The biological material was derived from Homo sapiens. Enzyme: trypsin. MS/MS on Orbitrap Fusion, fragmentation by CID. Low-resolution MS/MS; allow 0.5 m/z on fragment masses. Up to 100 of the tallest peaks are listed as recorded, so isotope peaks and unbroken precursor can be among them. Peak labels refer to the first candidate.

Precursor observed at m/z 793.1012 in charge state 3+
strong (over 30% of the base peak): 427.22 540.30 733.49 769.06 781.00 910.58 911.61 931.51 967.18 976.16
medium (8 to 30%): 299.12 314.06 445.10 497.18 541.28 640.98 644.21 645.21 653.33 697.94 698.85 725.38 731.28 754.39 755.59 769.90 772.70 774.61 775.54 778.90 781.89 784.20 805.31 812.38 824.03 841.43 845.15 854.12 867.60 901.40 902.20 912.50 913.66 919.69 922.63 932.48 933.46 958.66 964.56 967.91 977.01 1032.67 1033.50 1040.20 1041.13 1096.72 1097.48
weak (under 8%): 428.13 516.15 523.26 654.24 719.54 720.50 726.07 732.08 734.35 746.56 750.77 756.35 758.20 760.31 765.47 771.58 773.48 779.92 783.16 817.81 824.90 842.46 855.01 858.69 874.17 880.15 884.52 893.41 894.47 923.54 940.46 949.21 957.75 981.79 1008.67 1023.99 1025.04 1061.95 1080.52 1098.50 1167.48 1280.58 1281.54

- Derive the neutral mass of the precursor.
  2376.282 Da = 3 × (m/z − 1.00728).

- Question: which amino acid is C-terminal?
  It is arginine (R).

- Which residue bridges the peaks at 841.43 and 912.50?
  Subtraction gives 71.07, which matches the residue mass of alanine (A) (71.04).

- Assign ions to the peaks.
  299.12 is y2+ | 314.06 is b3+ | 427.22 is y3+ | 445.10 is b4+ | 516.15 is b5+ | 523.26 is y4-NH3+ | 540.30 is y4+ | 541.28 is y4+ 13C | 640.98 is b12++ | 644.21 is b6+ | 645.21 is b6+ 13C | 653.33 is y5+ | 654.24 is y5+ 13C | 697.94 is b14++ | 731.28 is b7+ | 732.08 is b7+ 13C | 733.49 is b15++ | 754.39 is y6+ | 769.06 is b16++ | 775.54 is y15++ | 812.38 is b17++ | 824.03 is y16++ | 841.43 is y7+ | 842.46 is y7+ 13C | 854.12 is b18-H2O++ | 867.60 is y17++ | 910.58 is b19-H2O++ | 912.50 is y8+ | 913.66 is y8+ 13C | 919.69 is b19++ | 922.63 is y18-H2O++ | 931.51 is y18++ | 967.18 is y19++ | 976.16 is b20++ | 1032.67 is y20++ | 1040.20 is b21++ | 1080.52 is y11-NH3+ | 1096.72 is y21++ | 1097.48 is y11+ | 1098.50 is y11+ 13C | 1167.48 is b11+ | 1280.58 is b12+ | 1281.54 is b12+ 13C

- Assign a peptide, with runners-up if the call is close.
  NAQMAQSPILLLGGAASTLLQNR[+10.0083] [99%]